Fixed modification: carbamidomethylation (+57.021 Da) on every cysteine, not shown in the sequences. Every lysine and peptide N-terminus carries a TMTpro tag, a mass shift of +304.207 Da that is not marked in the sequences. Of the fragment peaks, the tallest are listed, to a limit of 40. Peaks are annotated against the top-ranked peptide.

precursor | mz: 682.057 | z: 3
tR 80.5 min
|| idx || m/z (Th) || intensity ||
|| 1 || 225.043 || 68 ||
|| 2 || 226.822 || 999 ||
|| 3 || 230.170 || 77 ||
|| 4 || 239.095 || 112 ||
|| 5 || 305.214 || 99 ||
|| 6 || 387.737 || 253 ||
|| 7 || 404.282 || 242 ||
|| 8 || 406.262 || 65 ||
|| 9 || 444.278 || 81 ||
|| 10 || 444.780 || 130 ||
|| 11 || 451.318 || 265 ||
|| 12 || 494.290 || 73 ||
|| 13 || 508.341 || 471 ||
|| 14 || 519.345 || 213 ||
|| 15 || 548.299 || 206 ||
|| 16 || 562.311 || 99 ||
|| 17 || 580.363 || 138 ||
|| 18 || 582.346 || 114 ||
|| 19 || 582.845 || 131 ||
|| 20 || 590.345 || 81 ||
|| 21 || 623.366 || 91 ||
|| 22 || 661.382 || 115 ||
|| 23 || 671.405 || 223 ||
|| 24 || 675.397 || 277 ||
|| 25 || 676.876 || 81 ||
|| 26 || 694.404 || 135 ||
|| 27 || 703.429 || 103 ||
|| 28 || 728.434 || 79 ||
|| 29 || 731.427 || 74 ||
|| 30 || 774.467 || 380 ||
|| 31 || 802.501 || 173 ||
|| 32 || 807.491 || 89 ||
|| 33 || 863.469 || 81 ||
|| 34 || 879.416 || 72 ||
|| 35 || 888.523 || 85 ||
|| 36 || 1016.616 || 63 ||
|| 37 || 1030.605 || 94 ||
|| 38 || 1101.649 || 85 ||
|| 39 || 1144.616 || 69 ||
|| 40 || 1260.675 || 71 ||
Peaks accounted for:
y1 +K 451.318
y2 +G 508.341
y3 +Y 671.405
b2 +NE 548.299
b3 +I 661.382
b4 +L 774.467
b9 1260.675
intact tag 305.214
Proposed peptide: NEILNVSDAIYGK (99%)
Molecular formula: C79[13C]14H152N18[15N]4O28
Monoisotopic mass: 2043.1498 Da
Matched intensity: 29%
Backbone bonds with an ion: 7 of 12
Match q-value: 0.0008
Stretches of unproven order: N1-E2, N5-A9
Probably mixed in: GAEIVLAGYGIADGK (3+), giving b3 562.311, y3 623.366, b4 675.397, y4 694.404, y5 807.491

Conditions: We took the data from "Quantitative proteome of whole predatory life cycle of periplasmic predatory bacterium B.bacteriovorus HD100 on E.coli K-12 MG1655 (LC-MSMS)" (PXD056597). Organism(s): Bdellovibrio bacteriovorus HD100. Sample details: strain: HD100 and K-12 MG1655; material: cell pellet; genotype: wild type; medium: Ca/HEPES buffer. Protease used: trypsin. Acquisition instrument: Orbitrap Fusion Lumos.